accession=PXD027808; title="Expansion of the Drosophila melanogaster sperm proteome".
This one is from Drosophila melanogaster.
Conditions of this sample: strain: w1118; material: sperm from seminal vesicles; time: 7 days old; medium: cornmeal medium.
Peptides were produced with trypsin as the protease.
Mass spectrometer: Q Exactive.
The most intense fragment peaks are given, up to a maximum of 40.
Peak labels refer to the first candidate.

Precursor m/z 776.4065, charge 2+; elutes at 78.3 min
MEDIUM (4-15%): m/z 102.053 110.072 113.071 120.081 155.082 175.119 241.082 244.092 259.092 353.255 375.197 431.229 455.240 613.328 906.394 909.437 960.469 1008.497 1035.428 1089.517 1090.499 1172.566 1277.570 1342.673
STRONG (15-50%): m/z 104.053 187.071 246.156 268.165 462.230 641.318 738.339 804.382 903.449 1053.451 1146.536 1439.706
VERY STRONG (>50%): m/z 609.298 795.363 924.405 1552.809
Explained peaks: 909.437 -> y8+ | 1008.497 -> y9+ +V | 268.165 -> b3+ +IPG | 120.081 -> Imm-F
Candidate peptides:
* IPGLYVDFNVTDAK (uncertain)
Measured neutral mass: 1550.798 Da
Another precursor seems to contribute: AFVHWYVGEGMEEGEFSEAR/3 at m/z 777.34, with 175.119 -> y1+ | 246.156 -> y2+ | 375.197 -> y3+ | 455.240 -> b4+ | 462.230 -> y4+ | 609.298 -> y5+ | 641.318 -> b5+ | 738.339 -> y6+ | 795.363 -> y7+ | 804.382 -> b6+ | 903.449 -> b7+ | 924.405 -> y8+ | 960.469 -> b8+ | 1053.451 -> y9+ | 1089.517 -> b9+ | 1146.536 -> b10+ | 1277.570 -> b11+